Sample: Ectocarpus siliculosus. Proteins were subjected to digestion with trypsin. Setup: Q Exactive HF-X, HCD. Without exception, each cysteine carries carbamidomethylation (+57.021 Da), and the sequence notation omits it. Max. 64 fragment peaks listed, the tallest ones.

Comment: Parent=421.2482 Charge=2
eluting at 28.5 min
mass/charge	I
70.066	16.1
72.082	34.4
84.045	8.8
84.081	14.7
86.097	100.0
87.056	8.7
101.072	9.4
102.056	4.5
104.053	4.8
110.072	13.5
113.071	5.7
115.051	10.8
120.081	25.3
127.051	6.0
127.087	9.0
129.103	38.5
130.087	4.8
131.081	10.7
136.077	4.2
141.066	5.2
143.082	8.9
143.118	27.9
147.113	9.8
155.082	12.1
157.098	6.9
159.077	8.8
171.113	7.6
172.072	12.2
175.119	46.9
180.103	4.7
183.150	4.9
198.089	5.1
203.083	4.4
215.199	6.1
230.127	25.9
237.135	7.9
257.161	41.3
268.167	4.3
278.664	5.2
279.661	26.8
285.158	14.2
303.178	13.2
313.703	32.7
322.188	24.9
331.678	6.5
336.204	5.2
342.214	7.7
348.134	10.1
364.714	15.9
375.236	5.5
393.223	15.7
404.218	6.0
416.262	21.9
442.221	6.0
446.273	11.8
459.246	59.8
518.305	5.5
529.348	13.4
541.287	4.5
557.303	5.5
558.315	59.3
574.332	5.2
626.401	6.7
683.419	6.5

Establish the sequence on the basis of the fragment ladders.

With m/z 421.2482 and charge 2+, the precursor has a neutral mass of 840.482 Da.

y ions read from the C-terminal end; the starting point is water plus a proton (19.018):
y1 175.119: +156.101 = R
y2 303.178: +128.059 = Q
y3 416.262: +113.084 = L/I
y4 529.348: +113.086 = L/I
y5 626.401: +97.053 = P
y6 683.419: +57.018 = G
Step from the last y ion to MH+: 158.07 = a gap that fits A + S, or G + T (order open)

From these steps alone: <gap 158.07>GPLLQR. Read L as L or I.

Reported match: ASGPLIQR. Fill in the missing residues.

Gap 158.07 -> AS (158.069)
The peptide's calculated mass is 840.482 Da.

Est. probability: 0.99
Annotation: 175.12 [y1] | 303.18 [y2] | 416.26 [y3] | 529.35 [y4] | 626.40 [y5] | 313.70 [y5 2+] | 683.42 [y6] | 342.21 [y6 2+] | 159.08 [b2] | 141.07 [b2-H2O] | 198.09 [b3-H2O] | 131.08 [a2] | 268.17 [int. GPL] | 70.07 [imm(P)] | 84.05 [imm(Q-NH3)] | 86.10 [imm(L/I)] | 101.07 [imm(Q)]
Further peaks fit a co-eluting peptide: GGGIVHFR, 2+, precursor 421.74. Ions: 115.05 [b2] | 172.07 [b3] | 285.16 [b4] | 322.19 [y2] | 459.25 [y3] | 558.32 [y4]